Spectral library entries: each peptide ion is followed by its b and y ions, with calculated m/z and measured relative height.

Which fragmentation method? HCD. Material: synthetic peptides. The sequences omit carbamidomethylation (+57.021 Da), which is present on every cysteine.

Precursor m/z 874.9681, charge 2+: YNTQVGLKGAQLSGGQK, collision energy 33
<pre>
147.113	12 y1
275.171	4 y2
278.114	58 b2
332.193	12 y3
379.161	25 b3
389.214	25 y4
476.246	39 y5
487.275	6 y10²⁺
507.220	15 b4
572.328	5 y12²⁺
589.330	22 y6
606.288	6 b5
621.862	7 y13²⁺
685.891	7 y14²⁺
717.389	13 y7
736.415	21 y15²⁺
776.394	3 b7
788.426	11 y8
793.436	9 y16²⁺
845.448	74 y9
961.510	4 b9
973.543	50 y10
1032.547	5 b10
1086.627	12 y11
1143.648	100 y12
1160.606	5 b11
1242.716	37 y13
1273.690	4 b12
1370.775	6 y14
1471.823	8 y15
1474.765	2 b15
</pre>

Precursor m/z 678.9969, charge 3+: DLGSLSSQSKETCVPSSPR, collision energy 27
<pre>
175.119	7 y1
229.118	26 b2
286.140	10 b3
373.172	15 b4
446.236	8 y4
543.289	92 y5
624.306	9 y11²⁺
642.357	18 y6
660.320	22 b7
688.335	10 y12²⁺
697.317	16 b13²⁺
731.851	21 y13²⁺
775.367	72 y14²⁺
802.388	8 y7
831.909	33 y15²⁺
875.425	35 y16²⁺
903.435	9 y8
903.936	100 y17²⁺
960.478	7 y18²⁺
</pre>

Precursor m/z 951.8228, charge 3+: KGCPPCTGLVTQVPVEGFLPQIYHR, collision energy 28
<pre>
175.119	16 y1
346.154	14 b3
407.222	9 y6²⁺
486.225	14 b9²⁺
535.760	16 b10²⁺
586.284	23 b11²⁺
650.313	12 b12²⁺
699.847	16 b13²⁺
728.391	34 y12²⁺
813.437	61 y6
858.360	7 b8
892.478	14 y15²⁺
926.521	11 y7
971.444	30 b9
1070.512	24 b10
1130.611	33 y9
1171.560	13 b11
1259.653	21 y10
1299.618	28 b12
1398.687	40 b13
1455.774	100 y12
</pre>

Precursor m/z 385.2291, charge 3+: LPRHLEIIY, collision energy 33
<pre>
182.081	50 y1
211.144	1 b2
252.656	6 b4²⁺
295.165	1 y2
309.198	11 b5²⁺
367.245	6 b3
373.719	82 b6²⁺
408.249	1 y3
430.261	9 b7²⁺
504.304	37 b4
537.292	1 y4
617.388	13 b5
650.376	1 y5
746.431	100 b6
859.515	18 b7
</pre>

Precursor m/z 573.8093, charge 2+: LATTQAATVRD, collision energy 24
<pre>
134.045	1 y1
185.128	53 b2
286.176	28 b3
290.146	23 y2
380.701	16 y7²⁺
387.224	7 b4
389.214	12 y3
431.225	13 y8²⁺
481.749	53 y9²⁺
490.262	37 y4
507.291	22 b10²⁺
515.282	15 b5
517.267	7 y10²⁺
561.299	65 y5
586.320	11 b6
632.336	100 y6
657.357	7 b7
758.404	2 b8
760.395	62 y7
857.473	2 b9
861.442	46 y8
962.490	58 y9
1033.527	12 y10
</pre>

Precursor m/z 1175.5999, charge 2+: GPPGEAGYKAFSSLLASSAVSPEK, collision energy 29
<pre>
155.081	21 b2
373.208	100 y3
438.198	25 b5
460.240	100 y4
509.235	19 b6
559.309	24 y5
566.257	17 b7
630.346	20 y6
717.378	17 y7
729.320	31 b8
804.410	29 y8
857.415	43 b9
875.447	38 y9
921.486	12 y18²⁺
928.452	37 b10
957.004	43 y19²⁺
988.531	27 y10
1021.526	16 y20²⁺
1075.521	29 b11
1098.563	49 y22²⁺
1102.547	17 b23²⁺
1147.089	42 y23²⁺
1275.679	23 y13
1422.747	33 y14
1475.753	15 b15
1493.785	46 y15
1621.880	18 y16
1977.992	22 b21
</pre>

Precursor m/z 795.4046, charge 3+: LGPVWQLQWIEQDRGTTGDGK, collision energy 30
<pre>
147.113	24 y1
171.113	12 b2
204.134	44 y2
268.166	29 b3
367.234	13 b4
376.183	7 y4
517.747	6 y10²⁺
553.313	10 b5
582.268	9 y11²⁺
638.810	13 y12²⁺
681.372	8 b6
731.850	26 y13²⁺
791.401	9 y8
852.421	67 y15²⁺
916.450	50 y16²⁺
1009.490	100 y17²⁺
1034.486	15 y10
1059.024	15 y18²⁺
1107.551	13 y19²⁺
1136.061	10 y20²⁺
1163.529	20 y11
1276.613	10 y12
1462.692	19 y13
</pre>

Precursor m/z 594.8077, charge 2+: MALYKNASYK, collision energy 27
<pre>
147.113	22 y1
203.085	75 b2
310.176	12 y2
316.169	45 b3
355.695	2 y6²⁺
397.208	8 y3
437.227	11 y7²⁺
468.245	5 y4
479.232	6 b4
493.769	100 y8²⁺
529.287	70 y9²⁺
582.288	32 y5
710.383	52 y6
721.370	3 b6
792.407	6 b7
873.446	90 y7
879.439	7 b8
986.531	54 y8
1042.503	13 b9
1057.568	25 y9
</pre>

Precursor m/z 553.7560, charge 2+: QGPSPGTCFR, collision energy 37
<pre>
175.119	14 y1
186.087	4 b2
283.140	3 b3
322.187	4 y2
369.174	41 y6²⁺
412.690	1 y7²⁺
461.216	1 y8²⁺
482.218	7 y3
583.266	11 y4
640.287	37 y5
737.340	100 y6
824.372	20 y7
921.425	37 y8
978.446	10 y9
</pre>